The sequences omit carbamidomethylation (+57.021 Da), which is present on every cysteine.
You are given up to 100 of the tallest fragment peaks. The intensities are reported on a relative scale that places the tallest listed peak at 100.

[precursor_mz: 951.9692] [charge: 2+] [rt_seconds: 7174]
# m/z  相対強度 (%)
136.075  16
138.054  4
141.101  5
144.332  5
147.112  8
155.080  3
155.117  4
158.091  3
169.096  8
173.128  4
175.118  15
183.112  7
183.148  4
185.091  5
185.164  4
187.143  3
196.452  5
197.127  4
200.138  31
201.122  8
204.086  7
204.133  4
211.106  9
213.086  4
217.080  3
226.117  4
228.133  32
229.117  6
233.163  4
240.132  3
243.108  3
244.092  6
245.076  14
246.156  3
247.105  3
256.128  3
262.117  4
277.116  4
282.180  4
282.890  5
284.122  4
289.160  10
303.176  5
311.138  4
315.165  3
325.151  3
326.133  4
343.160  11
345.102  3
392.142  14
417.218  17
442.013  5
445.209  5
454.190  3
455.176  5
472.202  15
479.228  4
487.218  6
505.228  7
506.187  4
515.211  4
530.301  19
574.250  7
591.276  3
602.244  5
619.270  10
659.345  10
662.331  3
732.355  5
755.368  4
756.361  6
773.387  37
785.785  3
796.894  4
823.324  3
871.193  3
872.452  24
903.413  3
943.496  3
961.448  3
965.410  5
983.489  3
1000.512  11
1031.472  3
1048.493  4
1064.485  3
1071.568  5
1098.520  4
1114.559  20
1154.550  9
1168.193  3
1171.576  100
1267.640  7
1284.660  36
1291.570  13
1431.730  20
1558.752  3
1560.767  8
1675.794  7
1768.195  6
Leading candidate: NLDEFLGNQVNELQNR (confidence 99%)
PTMs: none | Precursor error: +0.4 ppm | Bond coverage: 14 of 15 | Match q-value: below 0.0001
Peak identities:
ion	m/z
y1-NH3	158.091
y1	175.118
a2	200.138
internal LD-CO	201.122
b2-NH3	211.106
internal DE-CO	217.080
b2	228.133
internal LD	229.117
internal NQ	243.108
internal NE	244.092
internal DE	245.076
internal EF	277.116
y2	289.160
a3	315.165
b3-H2O	325.151
b3-NH3	326.133
b3	343.160
internal DEF	392.142
y3	417.218
b4-H2O	454.190
b4-NH3	455.176
b4	472.202
internal LDEF	505.228
y4	530.301
a5	591.276
b5-NH3	602.244
b5	619.270
y5	659.345
b6	732.355
y6-NH3	756.361
y6	773.387
y7	872.452
b8	903.413
y8-NH3	983.489
y8	1000.512
b9	1031.472
y9	1114.559
y10-NH3	1154.550
y10	1171.576
y11-NH3	1267.640
y11	1284.660
y12	1431.730
y13	1560.767
y14	1675.794

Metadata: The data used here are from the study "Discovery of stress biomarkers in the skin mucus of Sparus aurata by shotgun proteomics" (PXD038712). Species: Sparus aurata. Cleaved with trypsin. The instrument used was Q Exactive.